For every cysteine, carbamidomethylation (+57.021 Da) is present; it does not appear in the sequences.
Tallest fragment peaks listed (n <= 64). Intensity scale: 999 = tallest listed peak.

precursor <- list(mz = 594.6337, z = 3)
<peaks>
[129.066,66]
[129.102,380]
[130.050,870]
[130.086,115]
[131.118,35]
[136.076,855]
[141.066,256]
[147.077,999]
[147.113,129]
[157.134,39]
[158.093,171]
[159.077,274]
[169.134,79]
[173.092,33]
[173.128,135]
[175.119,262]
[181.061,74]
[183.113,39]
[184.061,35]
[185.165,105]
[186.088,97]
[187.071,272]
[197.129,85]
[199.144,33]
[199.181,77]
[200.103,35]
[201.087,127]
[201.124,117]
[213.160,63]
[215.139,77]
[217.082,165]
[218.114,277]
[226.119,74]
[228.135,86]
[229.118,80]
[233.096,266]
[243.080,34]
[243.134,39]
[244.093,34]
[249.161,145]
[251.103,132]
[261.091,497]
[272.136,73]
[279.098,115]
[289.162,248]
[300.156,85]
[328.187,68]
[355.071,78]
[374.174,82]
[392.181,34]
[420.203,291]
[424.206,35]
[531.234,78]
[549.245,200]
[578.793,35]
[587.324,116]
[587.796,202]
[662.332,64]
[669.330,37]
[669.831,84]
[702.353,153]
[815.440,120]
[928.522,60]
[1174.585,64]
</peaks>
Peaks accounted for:
m/z 147.077: y1 +Q
m/z 218.114: y2 +A
m/z 173.092: b3++ +TKD
m/z 424.206: b7++
m/z 1174.585: b10 +VLD
m/z 587.796: b10++
m/z 669.330: b11++ +Y
m/z 129.066: y1-H2O
m/z 130.050: y1-NH3
m/z 200.103: y2-H2O
m/z 201.087: y2-NH3
m/z 578.793: b10-H2O++
m/z 328.187: EVV internal
m/z 392.181: LDY internal
m/z 136.076: immonium Y
Ranked matches:
- TKDHHEVVLDYLNAQ (90%)
PTMs: none
Intensity explained: 37%
Backbone bonds with an ion: 6 of 14
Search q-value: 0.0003
Measured neutral mass: 1780.879 Da

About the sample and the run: The sample is from Vibrio anguillarum. The study examines how the fish pathogen Vibrio anguillarum adapts its proteome to conditions mimicking vibriosis: growth phase, oxidative stress, iron limitation and exposure to salmon serum (complement). Cell pellets and secretomes were profiled by label-free proteomics. Cultures in LB with 2% salt (LBs20) at 25°C harvested at several OD600 values or grown in M9va with salmon serum; pellet and secretome separated, bead homogenization, TCA precipitation, trypsin digestion, nanoLC-MS/MS on Ultimate 3000 with Q Exactive. Proteolytic enzyme: trypsin. Setup: Q Exactive, HCD.